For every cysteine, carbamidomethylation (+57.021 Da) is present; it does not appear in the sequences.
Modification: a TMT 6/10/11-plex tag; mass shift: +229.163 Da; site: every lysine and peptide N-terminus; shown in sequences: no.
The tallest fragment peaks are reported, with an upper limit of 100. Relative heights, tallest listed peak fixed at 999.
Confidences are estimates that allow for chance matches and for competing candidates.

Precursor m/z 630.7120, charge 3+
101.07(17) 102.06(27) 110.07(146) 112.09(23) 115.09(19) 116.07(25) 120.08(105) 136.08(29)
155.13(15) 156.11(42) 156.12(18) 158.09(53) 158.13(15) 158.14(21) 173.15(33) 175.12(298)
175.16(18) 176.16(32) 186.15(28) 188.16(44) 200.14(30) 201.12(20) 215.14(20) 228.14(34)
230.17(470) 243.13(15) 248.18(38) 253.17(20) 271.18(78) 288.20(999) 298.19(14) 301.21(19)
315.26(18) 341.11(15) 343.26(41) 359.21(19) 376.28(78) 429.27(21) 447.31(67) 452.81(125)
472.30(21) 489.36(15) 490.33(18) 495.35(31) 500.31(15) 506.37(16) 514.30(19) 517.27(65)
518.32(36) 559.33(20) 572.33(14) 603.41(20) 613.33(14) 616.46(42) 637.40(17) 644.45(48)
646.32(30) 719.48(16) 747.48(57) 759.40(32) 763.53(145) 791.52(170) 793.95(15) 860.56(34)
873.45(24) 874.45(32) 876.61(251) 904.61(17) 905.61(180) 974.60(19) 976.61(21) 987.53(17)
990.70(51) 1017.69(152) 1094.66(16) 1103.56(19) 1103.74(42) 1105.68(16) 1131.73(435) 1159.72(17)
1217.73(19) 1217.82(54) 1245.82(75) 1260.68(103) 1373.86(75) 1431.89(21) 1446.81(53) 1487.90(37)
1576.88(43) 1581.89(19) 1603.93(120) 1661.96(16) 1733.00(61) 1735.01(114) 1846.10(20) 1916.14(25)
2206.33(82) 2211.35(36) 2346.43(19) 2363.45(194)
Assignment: GKFLINLEGGDIR (almost certain, 99%)
Modifications: only the fixed ones
Molecular formula: C80[13C]8H146N20[15N]2O23
Intensity explained: 61%
Backbone bonds with an ion: 11 of 12
Protein match: Isoleucine--tRNA ligase, mitochondrial (IARS2, Q9NSE4)
Residues: 958-970
Species: Homo sapiens
Neutral mass: 1889.114 Da
Order not shown by the fragments: none
Peak assignments: 175.12 [y1]; 288.20 [y2]; 517.27 [y5]; 646.32 [y6]; 759.40 [y7]; 873.45 [y8]; 1603.93 [y12]; 644.45 [b2]; 791.52 [b3]; 904.61 [b4]; 452.81 [b4++]; 1017.69 [b5]; 1131.73 [b6]; 1373.86 [b8]; 1487.90 [b10]; 158.09 [y1-NH3]; 271.18 [y2-NH3]; 793.95 [y12-NH3++]; 616.46 [a2]; 763.53 [a3]; 876.61 [a4]; 1103.74 [a6]; 200.14 [int IN-CO]; 215.14 [int LE-CO]; 228.14 [int IN]; 243.13 [int LE]; 102.06 [immonium E]; 112.09 [immonium R-NH3]; 120.08 [immonium F]; 230.17 [whole tag]

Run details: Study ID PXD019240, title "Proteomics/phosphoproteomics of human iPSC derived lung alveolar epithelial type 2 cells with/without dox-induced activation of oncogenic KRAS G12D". The analysed material came from Homo sapiens. Digestion protease: trypsin. What were the spectra measured on? Q Exactive HF-X. Processing: isotope clusters collapsed and converted to charge 1; other peaks left as measured.